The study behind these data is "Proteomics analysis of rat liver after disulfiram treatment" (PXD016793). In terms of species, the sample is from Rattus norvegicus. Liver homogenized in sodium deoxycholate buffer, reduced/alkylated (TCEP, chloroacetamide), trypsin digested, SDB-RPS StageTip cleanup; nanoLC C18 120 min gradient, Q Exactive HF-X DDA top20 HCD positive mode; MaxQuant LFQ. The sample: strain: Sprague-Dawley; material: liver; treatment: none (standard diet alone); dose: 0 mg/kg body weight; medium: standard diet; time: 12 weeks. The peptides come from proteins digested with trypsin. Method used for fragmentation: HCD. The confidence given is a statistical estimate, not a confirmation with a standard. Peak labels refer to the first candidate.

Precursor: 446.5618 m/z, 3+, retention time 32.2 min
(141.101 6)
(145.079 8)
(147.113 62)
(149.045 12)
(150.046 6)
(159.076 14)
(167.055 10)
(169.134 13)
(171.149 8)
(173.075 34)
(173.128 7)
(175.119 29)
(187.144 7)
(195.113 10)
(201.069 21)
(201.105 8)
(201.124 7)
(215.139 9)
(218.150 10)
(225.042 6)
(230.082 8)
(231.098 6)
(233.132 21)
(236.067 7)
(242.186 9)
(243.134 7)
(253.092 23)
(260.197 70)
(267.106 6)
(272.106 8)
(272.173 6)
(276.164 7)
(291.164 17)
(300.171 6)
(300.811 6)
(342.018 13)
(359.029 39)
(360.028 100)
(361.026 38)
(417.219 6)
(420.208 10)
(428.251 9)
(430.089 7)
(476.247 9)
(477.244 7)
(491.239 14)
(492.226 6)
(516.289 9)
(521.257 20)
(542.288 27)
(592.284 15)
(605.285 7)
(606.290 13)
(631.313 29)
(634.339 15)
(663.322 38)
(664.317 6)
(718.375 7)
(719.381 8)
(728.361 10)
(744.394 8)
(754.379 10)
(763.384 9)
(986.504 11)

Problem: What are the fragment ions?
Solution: 147.11: y1, 253.09: b2, 521.26: y5, 291.16: y3, 634.34: y6, 420.21: y4, 763.38: y7

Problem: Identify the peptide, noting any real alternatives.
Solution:
#1 DHKPPELTEGSK (prob. 99%)